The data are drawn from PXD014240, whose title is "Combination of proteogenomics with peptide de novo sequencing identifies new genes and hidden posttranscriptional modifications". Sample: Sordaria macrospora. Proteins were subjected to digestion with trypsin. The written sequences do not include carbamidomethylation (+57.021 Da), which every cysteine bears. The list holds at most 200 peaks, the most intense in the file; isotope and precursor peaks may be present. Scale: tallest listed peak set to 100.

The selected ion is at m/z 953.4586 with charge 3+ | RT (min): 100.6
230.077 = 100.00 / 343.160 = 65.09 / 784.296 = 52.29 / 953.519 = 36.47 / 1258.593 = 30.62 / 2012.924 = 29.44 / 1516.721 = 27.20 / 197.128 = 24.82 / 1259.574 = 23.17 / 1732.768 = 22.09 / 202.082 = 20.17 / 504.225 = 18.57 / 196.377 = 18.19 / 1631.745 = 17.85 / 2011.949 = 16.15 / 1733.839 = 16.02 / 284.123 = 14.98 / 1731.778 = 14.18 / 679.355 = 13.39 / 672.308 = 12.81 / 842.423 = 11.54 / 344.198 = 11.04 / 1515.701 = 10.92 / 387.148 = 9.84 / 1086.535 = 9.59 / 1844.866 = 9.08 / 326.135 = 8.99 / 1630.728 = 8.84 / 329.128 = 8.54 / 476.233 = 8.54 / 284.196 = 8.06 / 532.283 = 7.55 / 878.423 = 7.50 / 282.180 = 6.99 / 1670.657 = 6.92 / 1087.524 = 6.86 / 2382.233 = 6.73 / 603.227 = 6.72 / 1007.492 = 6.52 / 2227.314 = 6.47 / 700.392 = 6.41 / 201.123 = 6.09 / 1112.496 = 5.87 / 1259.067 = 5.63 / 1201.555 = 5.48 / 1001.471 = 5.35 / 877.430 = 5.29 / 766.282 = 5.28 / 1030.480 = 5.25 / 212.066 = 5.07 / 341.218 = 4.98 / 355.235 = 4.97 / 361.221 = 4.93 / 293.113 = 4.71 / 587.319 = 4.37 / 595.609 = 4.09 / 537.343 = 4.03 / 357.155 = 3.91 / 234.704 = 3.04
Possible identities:
1. NDIPVFCPALTDGSLGDMLYFHTFK, probability 0.99
Modified residues: only the fixed ones
Calculated mass: 2857.3455 Da
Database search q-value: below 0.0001
Source protein: Deoxyhypusine synthase (SMACR_04154, A0A8S8ZKH6)
Position in protein: 217-241
Species: Sordaria macrospora
Observed mass: 2857.354 Da
Matched peaks: y4 (532.28), y5 (679.36), y6 (842.42), y8 (1086.54), y9 (1201.56), y10 (1258.59), y13 (1515.70), y14 (1630.73), y15 (1731.78), y16 (1844.87), y18 (2012.92), b2 (230.08), b3 (343.16), b2-H2O (212.07), b3-NH3 (326.14), a2 (202.08), internal PV (197.13), internal SL (201.12), internal PAL (282.18), internal PVFC (504.23), internal PVFCPA (672.31), y15 13C (1732.77)